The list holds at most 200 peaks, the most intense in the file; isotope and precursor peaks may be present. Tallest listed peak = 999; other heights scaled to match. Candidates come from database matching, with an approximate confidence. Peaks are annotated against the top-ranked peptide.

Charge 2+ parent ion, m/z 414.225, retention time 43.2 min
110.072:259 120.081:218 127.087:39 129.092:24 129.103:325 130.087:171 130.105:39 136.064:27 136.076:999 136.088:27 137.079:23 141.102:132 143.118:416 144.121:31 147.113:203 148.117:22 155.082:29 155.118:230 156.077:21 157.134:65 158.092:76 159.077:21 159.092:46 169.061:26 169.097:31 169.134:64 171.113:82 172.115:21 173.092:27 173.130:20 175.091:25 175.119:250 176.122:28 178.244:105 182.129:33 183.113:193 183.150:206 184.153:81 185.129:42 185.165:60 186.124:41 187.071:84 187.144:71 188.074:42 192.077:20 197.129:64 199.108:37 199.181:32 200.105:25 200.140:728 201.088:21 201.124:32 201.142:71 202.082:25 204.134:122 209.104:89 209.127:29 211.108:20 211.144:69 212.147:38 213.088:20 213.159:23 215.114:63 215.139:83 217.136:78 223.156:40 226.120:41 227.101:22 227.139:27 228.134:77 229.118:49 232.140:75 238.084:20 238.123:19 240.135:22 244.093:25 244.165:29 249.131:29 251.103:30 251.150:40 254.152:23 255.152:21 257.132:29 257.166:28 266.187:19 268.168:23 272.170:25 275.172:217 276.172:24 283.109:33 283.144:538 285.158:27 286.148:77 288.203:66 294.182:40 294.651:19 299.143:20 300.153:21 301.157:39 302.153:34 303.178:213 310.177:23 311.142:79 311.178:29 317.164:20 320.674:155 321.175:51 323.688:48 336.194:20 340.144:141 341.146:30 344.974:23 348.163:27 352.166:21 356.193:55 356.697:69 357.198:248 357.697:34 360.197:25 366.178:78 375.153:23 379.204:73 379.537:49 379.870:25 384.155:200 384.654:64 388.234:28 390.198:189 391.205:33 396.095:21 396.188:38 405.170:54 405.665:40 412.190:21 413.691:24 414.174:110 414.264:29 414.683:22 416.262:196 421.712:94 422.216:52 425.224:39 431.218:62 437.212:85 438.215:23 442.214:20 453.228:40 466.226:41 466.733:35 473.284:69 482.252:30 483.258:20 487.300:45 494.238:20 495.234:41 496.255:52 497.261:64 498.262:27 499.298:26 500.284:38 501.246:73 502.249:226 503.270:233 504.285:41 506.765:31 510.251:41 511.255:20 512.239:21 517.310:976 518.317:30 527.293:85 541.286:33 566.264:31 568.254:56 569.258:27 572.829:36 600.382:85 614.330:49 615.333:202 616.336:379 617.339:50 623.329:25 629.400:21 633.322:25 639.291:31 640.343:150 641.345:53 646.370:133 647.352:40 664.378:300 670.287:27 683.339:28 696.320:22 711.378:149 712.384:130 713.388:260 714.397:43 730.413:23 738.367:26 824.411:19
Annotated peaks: 175.119 = y1 +R; 232.140 = y2 +G; 303.178 = y3 +A; 416.262 = y4 +L; 517.310 = y5 +T; 664.378 = y6 +F; 311.142 = b2 +YF; 412.190 = b3 +T; 158.092 = y1-17; 215.114 = y2-17; 286.148 = y3-17; 499.298 = y5-18; 500.284 = y5-17; 646.370 = y6-18; 647.352 = y6-17; 323.688 = y6-18(2+); 283.144 = a2; 120.081 = imm F; 136.076 = imm Y; 137.079 = imm Y iso1; 176.122 = y1 iso1; 518.317 = y5 iso1
Best match: YFTLAGR
Certainty: 99%
Modified residues: none; Molecular formula: C39H58N10O10; Bonds covered: 6 of 6; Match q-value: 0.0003

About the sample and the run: Taxon: Moorella thermoacetica ATCC 39073. Conditions of this sample: strain: ATCC 39073. The sample was digested using trypsin. The mass spectrometer used was Orbitrap Fusion Lumos, with HCD as the fragmentation method.